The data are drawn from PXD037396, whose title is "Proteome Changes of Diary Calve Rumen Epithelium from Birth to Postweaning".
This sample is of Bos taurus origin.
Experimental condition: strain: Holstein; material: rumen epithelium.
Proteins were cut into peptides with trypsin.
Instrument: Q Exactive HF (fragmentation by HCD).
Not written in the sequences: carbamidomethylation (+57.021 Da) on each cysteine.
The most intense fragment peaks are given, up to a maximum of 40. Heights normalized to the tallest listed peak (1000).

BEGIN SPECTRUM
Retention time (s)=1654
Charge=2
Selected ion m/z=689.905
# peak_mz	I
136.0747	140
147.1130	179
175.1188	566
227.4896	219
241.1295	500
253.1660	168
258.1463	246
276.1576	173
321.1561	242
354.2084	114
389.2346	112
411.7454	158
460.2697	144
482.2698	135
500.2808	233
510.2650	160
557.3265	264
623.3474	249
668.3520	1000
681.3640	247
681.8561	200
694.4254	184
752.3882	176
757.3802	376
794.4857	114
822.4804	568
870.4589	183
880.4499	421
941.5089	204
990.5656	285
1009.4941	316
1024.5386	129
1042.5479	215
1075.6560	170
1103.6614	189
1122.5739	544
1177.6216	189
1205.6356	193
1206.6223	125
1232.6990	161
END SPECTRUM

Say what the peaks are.
m/z 147.1130: y1
m/z 276.1576: y2
m/z 389.2346: y3
m/z 460.2697: y4
m/z 557.3265: y5
m/z 482.2698: b4
m/z 694.4254: b6
m/z 822.4804: b7
m/z 411.7454: b7++
m/z 990.5656: b9
m/z 1103.6614: b10
m/z 1232.6990: b11
m/z 258.1463: y2-H2O
m/z 668.3520: y6-NH3
m/z 253.1660: b2-NH3
m/z 794.4857: a7
m/z 1075.6560: a10

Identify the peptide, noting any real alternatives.
- LRPDLVQPALEK: very strong

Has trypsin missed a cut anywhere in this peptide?
Count: 0.

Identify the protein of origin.
NADP-dependent oxidoreductase domain-containing protein (LOC132342088, A0AAA9SK09), residues 90 to 101; it is shared, with other genes numbering 1.